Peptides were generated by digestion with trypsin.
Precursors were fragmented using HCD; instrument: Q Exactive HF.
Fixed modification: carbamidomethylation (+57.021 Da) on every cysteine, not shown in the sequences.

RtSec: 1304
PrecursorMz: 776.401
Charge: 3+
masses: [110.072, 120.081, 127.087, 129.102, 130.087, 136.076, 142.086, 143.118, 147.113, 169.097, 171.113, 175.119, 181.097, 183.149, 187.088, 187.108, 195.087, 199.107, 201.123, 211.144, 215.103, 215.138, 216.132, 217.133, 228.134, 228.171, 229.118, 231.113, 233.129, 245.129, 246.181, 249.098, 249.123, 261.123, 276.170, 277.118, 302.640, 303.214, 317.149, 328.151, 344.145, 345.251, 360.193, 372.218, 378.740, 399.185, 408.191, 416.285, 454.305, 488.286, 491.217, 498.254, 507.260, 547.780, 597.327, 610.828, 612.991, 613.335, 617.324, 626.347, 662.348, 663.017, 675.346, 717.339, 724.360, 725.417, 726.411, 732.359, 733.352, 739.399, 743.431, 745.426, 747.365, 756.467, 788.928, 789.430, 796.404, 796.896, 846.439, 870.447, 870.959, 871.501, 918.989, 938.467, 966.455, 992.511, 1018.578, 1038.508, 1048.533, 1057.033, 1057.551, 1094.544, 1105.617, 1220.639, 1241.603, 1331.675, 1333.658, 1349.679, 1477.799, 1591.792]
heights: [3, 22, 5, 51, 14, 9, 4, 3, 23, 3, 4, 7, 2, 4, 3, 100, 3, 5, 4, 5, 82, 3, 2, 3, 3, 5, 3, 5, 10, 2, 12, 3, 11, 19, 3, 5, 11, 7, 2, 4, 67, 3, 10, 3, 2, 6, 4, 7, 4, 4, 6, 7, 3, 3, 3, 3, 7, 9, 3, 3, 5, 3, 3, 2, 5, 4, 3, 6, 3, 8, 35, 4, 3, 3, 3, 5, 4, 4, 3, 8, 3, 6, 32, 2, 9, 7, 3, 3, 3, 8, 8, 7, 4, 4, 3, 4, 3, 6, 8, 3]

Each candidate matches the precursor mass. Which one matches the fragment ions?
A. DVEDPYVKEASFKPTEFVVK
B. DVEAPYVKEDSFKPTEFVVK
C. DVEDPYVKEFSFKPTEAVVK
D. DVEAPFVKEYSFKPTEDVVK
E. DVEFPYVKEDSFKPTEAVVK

Result: E, DVEFPYVKEDSFKPTEAVVK. Matching b and y ions: 7 for A, 7 for B, 12 for C, 7 for D and 21 for E.

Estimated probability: 0.99
Fragment matches: F immonium at 120.081; y1-H2O+ at 129.102; y1-NH3+ at 130.087; Y immonium at 136.076; int(AV-CO) at 143.118; y1+ at 147.113; int(AV) at 171.113; int(PT-H2O) at 181.097; a2+ at 187.108; int(PT) at 199.107; int(VE-CO) at 201.123; b2+ at 215.103; int(FP-CO) at 217.133; y2-H2O+ at 228.171; int(VE) at 229.118; int(PY-CO) at 233.129; int(FP) at 245.129; y2+ at 246.181; int(EF-CO) at 249.123; int(PY) at 261.123; int(FK) at 276.170; int(EF) at 277.118; int(PTE) at 328.151; b3+ at 344.145; y3+ at 345.251; int(PYV) at 360.193; y7++ at 372.218; int(PTEA) at 399.185; int(FPY) at 408.191; y4+ at 416.285; int(PYVK) at 488.286; b4+ at 491.217; int(PTEAV) at 498.254; int(FPYV) at 507.260; int(PTEAVV) at 597.327; y11++ at 610.828; int(PYVKE) at 617.324; y12++ at 675.346; y7-H2O+ at 725.417; y7-NH3+ at 726.411; int(PYVKED) at 732.359; y13++ at 739.399; y7+ at 743.431; y14++ at 788.928; y14++ M+1 at 789.430; y16++ at 918.989; y17++ at 992.511; y9+ at 1018.578; y18-NH3++ at 1048.533; y18++ at 1057.033; y10+ at 1105.617; y11+ at 1220.639; y12-H2O+ at 1331.675; y12+ at 1349.679; y13+ at 1477.799